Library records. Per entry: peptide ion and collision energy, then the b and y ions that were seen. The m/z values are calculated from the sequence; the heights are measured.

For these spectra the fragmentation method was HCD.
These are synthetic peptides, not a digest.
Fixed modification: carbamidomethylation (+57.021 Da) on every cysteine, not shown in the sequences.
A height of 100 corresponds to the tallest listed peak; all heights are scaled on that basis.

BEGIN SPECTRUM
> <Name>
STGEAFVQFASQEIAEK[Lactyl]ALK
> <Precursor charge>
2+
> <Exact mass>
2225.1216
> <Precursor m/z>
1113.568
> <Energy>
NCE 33
# m/z | I | label
147.113 | 20 | y1
189.087 | 14 | b2
246.108 | 6 | b3
260.197 | 17 | y2
331.234 | 33 | y3
375.151 | 25 | b4
446.188 | 33 | b5
531.350 | 79 | y4
593.257 | 34 | b6
660.393 | 53 | y5
692.325 | 22 | b7
731.430 | 92 | y6
820.384 | 9 | b8
844.514 | 45 | y7
967.452 | 11 | b9
973.556 | 32 | y8
1038.489 | 4 | b10
1101.615 | 23 | y9
1188.647 | 95 | y10
1259.684 | 100 | y11
1406.753 | 100 | y12
1534.811 | 73 | y13
1633.880 | 44 | y14
1780.948 | 17 | y15
1851.985 | 3 | y16
END SPECTRUM

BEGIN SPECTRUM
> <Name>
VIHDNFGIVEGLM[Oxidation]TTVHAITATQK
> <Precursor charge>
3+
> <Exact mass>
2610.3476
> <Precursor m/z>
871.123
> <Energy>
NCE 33
# m/z | I | label
147.113 | 69 | y1
275.171 | 20 | y2
350.219 | 99 | b3
376.219 | 25 | y3
435.246 | 39 | y8++
447.256 | 32 | y4
465.246 | 17 | b4
548.304 | 50 | y5
579.289 | 28 | b5
585.828 | 14 | y11++
647.843 | 15 | b12++
661.388 | 33 | y6
732.425 | 69 | y7
783.378 | 58 | b7
808.919 | 11 | y15++
869.484 | 100 | y8
896.462 | 47 | b8
968.552 | 41 | y9
995.531 | 45 | b9
1069.600 | 32 | y10
1074.062 | 21 | y20++
1124.573 | 23 | b10
1170.648 | 41 | y11
1181.595 | 37 | b11
1294.679 | 18 | b12
1317.683 | 19 | y12
1616.831 | 25 | y15
END SPECTRUM

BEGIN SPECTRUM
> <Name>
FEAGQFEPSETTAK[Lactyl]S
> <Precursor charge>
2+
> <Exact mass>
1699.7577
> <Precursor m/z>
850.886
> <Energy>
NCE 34
# m/z | I | label
277.118 | 60 | b2
306.166 | 100 | y2
348.155 | 22 | b3
377.203 | 13 | y3
533.235 | 31 | b5
680.304 | 16 | b6
809.346 | 37 | b7
892.426 | 24 | y8
1122.474 | 14 | b10
END SPECTRUM

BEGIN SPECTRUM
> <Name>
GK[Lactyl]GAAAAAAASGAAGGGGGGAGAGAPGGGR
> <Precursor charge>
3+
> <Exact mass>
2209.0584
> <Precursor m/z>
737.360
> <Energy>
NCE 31
# m/z | I | label
175.119 | 4 | y1
222.122 | 5 | y5++
232.140 | 2 | y2
258.145 | 12 | b2
286.151 | 3 | y7++
289.162 | 4 | y3
315.166 | 14 | b3
321.670 | 1 | y8++
335.680 | 3 | b8++
346.183 | 5 | y4
350.180 | 1 | y9++
371.198 | 35 | b9++
385.699 | 1 | y10++
386.203 | 6 | b4
406.717 | 13 | b10++
442.720 | 1 | y12++
443.236 | 100 | y5
450.233 | 2 | b11++
457.241 | 16 | b5
478.743 | 1 | b12++
499.742 | 1 | y14++
514.273 | 20 | y6
528.278 | 15 | b6
549.781 | 4 | b14++
556.763 | 2 | y16++
571.295 | 72 | y7
578.291 | 3 | b15++
592.282 | 2 | y17++
599.315 | 16 | b7
606.802 | 1 | b16++
627.800 | 1 | y18++
635.313 | 4 | b17++
642.332 | 29 | y8
656.311 | 2 | y19++
663.823 | 1 | b18++
670.352 | 20 | b8
692.334 | 4 | b19++
699.353 | 67 | y9
699.827 | 1 | y20++
720.845 | 4 | b20++
735.346 | 1 | y21++
741.389 | 18 | b9
756.363 | 4 | b21++
770.390 | 14 | y10
784.874 | 2 | b22++
806.383 | 1 | y23++
812.426 | 6 | b10
827.412 | 19 | y11
841.901 | 1 | y24++
848.904 | 1 | b24++
877.420 | 2 | y25++
884.422 | 14 | b25++
884.433 | 14 | y12
899.458 | 2 | b11
941.455 | 16 | y13
956.480 | 8 | b12
998.476 | 14 | y14
1027.517 | 8 | b13
1055.498 | 15 | y15
1098.554 | 4 | b14
1112.519 | 33 | y16
1155.575 | 1 | b15
1183.556 | 10 | y17
1212.597 | 1 | b16
1254.593 | 2 | y18
1269.618 | 1 | b17
1311.615 | 3 | y19
1326.640 | 1 | b18
1398.647 | 1 | y20
1440.683 | 1 | b20
1469.684 | 1 | y21
END SPECTRUM

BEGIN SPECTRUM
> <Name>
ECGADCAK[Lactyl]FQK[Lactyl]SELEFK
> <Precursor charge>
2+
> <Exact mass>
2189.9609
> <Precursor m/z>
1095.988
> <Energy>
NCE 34
# m/z | I | label
147.113 | 36 | y1
294.181 | 100 | y2
347.102 | 13 | b3
423.224 | 37 | y3
536.308 | 39 | y4
665.350 | 22 | y5
752.383 | 59 | y6
952.499 | 46 | y7
1080.557 | 30 | y8
1227.626 | 82 | y9
1427.742 | 41 | y10
1498.779 | 26 | y11
END SPECTRUM

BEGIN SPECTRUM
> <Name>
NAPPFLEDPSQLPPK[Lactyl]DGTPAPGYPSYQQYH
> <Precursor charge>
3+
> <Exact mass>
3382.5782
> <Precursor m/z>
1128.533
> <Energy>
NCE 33
# m/z | I | label
156.077 | 41 | y1
224.103 | 9 | y3++
283.140 | 22 | b3
319.140 | 21 | y2
447.199 | 14 | y3
461.706 | 8 | y7++
575.257 | 11 | y4
620.275 | 22 | y10++
738.321 | 10 | y5
769.388 | 9 | b7
825.353 | 8 | y6
884.415 | 9 | b8
922.405 | 100 | y7
1037.979 | 8 | y18++
1085.469 | 14 | y8
1196.558 | 7 | b11
1239.543 | 65 | y10
1309.642 | 12 | b12
1407.633 | 29 | y12
END SPECTRUM

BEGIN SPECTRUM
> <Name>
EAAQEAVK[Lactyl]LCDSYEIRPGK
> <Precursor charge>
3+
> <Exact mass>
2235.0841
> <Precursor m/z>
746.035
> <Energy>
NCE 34
# m/z | I | label
147.113 | 45 | y1
201.087 | 90 | b2
204.134 | 10 | y2
272.124 | 16 | b3
301.187 | 65 | y3
400.183 | 29 | b4
450.227 | 5 | b8++
457.288 | 71 | y4
475.259 | 5 | y8++
529.225 | 9 | b5
570.372 | 63 | y5
600.262 | 9 | b6
699.331 | 7 | b7
699.415 | 61 | y6
862.478 | 58 | y7
899.447 | 4 | b8
949.510 | 93 | y8
1064.537 | 100 | y9
END SPECTRUM

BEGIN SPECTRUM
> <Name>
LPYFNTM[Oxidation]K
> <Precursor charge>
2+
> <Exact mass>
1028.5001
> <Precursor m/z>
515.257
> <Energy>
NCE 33
# m/z | I | label
147.113 | 28 | y1
211.144 | 19 | b2
294.148 | 15 | y2
395.196 | 15 | y3
458.715 | 100 | y7++
509.239 | 19 | y4
656.307 | 73 | y5
819.371 | 75 | y6
916.423 | 31 | y7
END SPECTRUM